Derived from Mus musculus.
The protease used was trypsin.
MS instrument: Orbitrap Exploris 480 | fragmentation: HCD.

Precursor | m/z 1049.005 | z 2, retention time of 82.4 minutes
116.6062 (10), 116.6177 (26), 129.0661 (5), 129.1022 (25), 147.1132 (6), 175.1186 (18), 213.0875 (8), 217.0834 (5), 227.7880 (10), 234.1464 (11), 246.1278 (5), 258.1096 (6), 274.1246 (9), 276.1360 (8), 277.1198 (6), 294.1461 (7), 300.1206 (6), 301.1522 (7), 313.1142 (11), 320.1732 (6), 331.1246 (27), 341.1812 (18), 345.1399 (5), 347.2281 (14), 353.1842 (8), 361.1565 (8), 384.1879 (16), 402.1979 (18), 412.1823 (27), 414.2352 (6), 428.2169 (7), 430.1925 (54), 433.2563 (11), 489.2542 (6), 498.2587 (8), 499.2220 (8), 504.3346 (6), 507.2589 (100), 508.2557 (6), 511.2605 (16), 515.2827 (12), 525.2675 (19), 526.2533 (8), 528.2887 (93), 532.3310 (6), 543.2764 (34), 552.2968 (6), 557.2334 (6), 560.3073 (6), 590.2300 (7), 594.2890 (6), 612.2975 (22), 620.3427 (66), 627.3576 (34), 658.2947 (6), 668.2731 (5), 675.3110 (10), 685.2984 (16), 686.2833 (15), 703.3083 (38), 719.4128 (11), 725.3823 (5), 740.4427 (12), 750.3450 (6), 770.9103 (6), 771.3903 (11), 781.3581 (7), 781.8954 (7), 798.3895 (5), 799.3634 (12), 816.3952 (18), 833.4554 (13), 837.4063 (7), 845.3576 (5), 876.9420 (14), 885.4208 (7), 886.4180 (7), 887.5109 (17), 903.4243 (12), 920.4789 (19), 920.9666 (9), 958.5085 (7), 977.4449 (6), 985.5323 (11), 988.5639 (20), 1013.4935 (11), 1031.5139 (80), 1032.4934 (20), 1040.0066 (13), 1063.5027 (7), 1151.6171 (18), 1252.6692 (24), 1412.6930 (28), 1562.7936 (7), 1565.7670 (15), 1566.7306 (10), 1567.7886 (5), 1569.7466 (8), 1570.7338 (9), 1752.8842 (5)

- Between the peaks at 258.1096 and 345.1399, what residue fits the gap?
  Subtraction gives 87.0303, which matches the residue mass of serine (S) (87.0320).

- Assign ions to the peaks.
  y1 +R at 175.1186 | y4 +PQQ at 528.2887 | y5 +V at 627.3576 | y6 +I at 740.4427 | y7 +F at 887.5109 | y8 +T at 988.5639 | y9 +Y at 1151.6171 | y10 +T at 1252.6692 | y11 +C(+57.02) at 1412.6930 | y12^2 +K at 770.9103 | y14 +PD at 1752.8842 | y14^2 at 876.9420 | y17^2 +GES at 1013.4935 | b2 +AG at 129.0661 | b3 +E at 258.1096 | b4 +S at 345.1399 | b8 at 845.3576 | b14 at 1569.7466 | y4-NH3 at 511.2605 | prec-H2O^2 at 1040.0066 | SPD internal at 300.1206 | PDK internal at 341.1812 | SPDK internal at 428.2169

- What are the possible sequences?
  AGESPDKC(+57.02)TYTFIVPQQR (confidence 0.99)

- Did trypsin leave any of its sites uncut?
  1, on the C-terminal side of K7.

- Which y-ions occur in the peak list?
  y1, y4, y5, y6, y7, y8, y9, y10, y11, y12, y14 and y17.

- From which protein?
  Angiopoietin-related protein 2 (Angptl2, Q9R045), residues 47 to 64.

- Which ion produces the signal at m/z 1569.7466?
  m/z 1569.7466 is b14: the first 14 residues (AGESPDKCTYTFIV), charge 1+.